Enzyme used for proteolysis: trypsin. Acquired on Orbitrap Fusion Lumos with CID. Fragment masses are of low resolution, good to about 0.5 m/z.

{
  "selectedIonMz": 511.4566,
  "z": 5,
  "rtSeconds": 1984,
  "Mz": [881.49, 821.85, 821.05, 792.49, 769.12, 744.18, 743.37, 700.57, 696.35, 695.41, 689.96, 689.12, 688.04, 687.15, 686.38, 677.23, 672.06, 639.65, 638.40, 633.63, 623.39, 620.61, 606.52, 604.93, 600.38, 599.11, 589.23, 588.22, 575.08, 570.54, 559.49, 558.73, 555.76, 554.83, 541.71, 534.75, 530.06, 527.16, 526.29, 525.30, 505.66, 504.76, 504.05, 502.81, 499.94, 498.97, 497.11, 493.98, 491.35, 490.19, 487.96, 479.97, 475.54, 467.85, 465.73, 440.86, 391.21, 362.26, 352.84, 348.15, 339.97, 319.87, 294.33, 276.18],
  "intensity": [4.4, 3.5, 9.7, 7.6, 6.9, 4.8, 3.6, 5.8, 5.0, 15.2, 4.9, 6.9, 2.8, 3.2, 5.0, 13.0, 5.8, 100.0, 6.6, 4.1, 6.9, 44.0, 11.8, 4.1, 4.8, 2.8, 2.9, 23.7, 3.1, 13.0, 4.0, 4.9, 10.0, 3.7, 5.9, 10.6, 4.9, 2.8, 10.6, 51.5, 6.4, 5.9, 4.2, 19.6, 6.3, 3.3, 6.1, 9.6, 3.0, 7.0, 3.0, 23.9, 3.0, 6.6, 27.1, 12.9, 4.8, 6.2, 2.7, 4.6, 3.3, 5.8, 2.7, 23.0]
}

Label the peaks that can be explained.
y2 +TR 276.18, y3 +D 391.21, y7 743.37, y8^2+ +H 440.86, y11^2+ +PMH 623.39, y15^3+ 555.76, y16^2+ +P 881.49, y16^3+ 588.22, y17^3+ +P 620.61, y18^3+ +G 639.65, y19^3+ +L 677.23, b1 +(tmtpro)-G 362.26, b2 +Y 525.30, b3 +L 638.40, b4 +G 695.41, b5 +P 792.49, b9^2+ 606.52, b2 13C 526.29, b4 13C 696.35

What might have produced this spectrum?
(tmtpro)-GYLGPPHQGPPMHHASGHDTR
Confidence in the match: 0.99

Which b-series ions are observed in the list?
b1, b2, b3, b4, b5 and b9.

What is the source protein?
Cleavage stimulation factor subunit 2 tau variant (CSTF2T, Q9H0L4), residues 353 to 373.

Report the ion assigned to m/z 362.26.
The ion at m/z 362.26 is b1, corresponding to the first residue (G), charge 1+.

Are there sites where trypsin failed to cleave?
None present.